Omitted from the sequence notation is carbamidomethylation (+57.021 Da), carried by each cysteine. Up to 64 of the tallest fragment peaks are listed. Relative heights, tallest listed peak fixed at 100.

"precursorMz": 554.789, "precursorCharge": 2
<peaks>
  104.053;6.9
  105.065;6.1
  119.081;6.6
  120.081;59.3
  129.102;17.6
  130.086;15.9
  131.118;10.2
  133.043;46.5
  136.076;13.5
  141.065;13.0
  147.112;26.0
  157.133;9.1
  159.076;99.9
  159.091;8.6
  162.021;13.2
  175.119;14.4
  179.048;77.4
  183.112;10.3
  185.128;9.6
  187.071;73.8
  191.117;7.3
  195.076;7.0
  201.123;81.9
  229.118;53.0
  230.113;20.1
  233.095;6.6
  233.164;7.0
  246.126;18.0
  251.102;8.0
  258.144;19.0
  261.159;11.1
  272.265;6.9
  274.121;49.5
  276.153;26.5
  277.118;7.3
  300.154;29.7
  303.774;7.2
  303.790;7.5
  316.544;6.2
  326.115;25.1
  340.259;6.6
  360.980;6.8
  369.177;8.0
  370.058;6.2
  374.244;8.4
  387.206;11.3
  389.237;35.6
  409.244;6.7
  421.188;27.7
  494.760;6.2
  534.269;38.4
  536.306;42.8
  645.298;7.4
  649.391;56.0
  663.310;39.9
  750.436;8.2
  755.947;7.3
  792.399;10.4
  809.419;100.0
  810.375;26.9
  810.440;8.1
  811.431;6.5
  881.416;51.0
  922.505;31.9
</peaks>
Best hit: DALCIFLEK [99%]
Modified residues: only the fixed ones
Elemental formula: C50H81N11O15S
Calculated monoisotopic mass: 1107.5634 Da
Explained intensity: 59%
Bond coverage: 7 of 8
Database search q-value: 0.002
Cleavage: one end was not made by the enzyme
Order not shown by the fragments: D1-A2
Ion assignments: 120.08 F immonium; 129.10 y1-18; 130.09 y1-17; 133.04 C(cam) immonium; 147.11 y1; 157.13 AL-28 internal; 159.08 a2; 185.13 AL internal; 187.07 b2; 233.16 IF-28 internal; 246.13 LC-28 internal; 258.14 y2-18; 261.16 IF internal; 274.12 LC internal; 276.15 y2; 300.15 b3; 374.24 IFL internal; 387.21 LCI internal; 389.24 y3; 421.19 CIF internal; 534.27 LCIF internal; 536.31 y4; 649.39 y5; 792.40 y6-17; 809.42 y6; 922.51 y7

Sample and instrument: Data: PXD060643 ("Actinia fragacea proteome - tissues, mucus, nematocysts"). The sample was prepared from Actinia fragacea. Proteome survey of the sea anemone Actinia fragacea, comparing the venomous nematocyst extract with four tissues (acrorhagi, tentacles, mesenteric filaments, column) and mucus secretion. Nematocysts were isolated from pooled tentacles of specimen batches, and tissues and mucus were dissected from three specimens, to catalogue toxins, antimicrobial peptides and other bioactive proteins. Recorded for this sample: extract: SDT buffer protein extract, trypsin digest. Peptides were generated by digestion with trypsin. For these measurements the instrument was Q Exactive HF and fragmentation was done by HCD.